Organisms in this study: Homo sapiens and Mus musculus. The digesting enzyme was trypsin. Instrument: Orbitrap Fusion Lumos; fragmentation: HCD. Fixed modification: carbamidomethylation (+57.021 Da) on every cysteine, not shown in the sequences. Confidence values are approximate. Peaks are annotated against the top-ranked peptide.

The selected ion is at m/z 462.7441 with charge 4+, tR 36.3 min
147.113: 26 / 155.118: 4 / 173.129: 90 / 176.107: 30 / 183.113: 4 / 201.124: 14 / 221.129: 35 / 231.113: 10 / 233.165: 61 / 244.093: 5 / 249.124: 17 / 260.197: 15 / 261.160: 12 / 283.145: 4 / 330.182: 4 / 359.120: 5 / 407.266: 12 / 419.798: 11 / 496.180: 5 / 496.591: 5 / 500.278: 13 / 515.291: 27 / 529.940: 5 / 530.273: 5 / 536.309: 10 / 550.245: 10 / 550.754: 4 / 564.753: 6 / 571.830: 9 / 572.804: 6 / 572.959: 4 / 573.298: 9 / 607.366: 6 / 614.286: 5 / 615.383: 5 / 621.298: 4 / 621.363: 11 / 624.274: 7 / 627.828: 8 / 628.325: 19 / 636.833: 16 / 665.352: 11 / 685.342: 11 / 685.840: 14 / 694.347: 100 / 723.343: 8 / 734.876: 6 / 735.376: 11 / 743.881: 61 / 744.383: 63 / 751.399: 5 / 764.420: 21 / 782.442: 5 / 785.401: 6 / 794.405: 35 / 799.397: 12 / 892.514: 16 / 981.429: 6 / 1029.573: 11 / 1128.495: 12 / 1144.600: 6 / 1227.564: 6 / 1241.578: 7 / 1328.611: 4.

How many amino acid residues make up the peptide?
Residues: 15.

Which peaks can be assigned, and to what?
147.113: y1 | 173.129: internal-TV-CO | 183.113: internal-TV-H2O | 201.124: internal-TV | 221.129: internal-FT-CO | 231.113: internal-FT-H2O | 233.165: a2 | 244.093: internal-DQ | 249.124: internal-FT | 260.197: y2 | 261.160: b2 | 359.120: internal-DQD | 407.266: y3 | 496.180: internal-DQDH | 515.291: y8++ | 529.940: y13+++ | 530.273: y13+++ 13C | 536.309: y4 | 572.804: y9++ | 627.828: y10-H2O++ | 628.325: y10-NH3++ | 636.833: y10++ | 665.352: y5 | 685.342: y11-H2O++ | 685.840: y11-NH3++ | 694.347: y11++ | 734.876: y12-H2O++ | 735.376: y12-NH3++ | 743.881: y12++ | 744.383: y12++ 13C | 764.420: y6 | 785.401: y13-H2O++ | 794.405: y13++ | 892.514: y7 | 1029.573: y8 | 1144.600: y9

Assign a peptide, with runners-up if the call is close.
{"IFTVDQDHKVEEFIK": "very strong, 99%"}

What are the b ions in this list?
b2.

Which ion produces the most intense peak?
m/z 694.347 corresponds to y11++, i.e. the last 11 residues (DQDHKVEEFIK), charge 2+.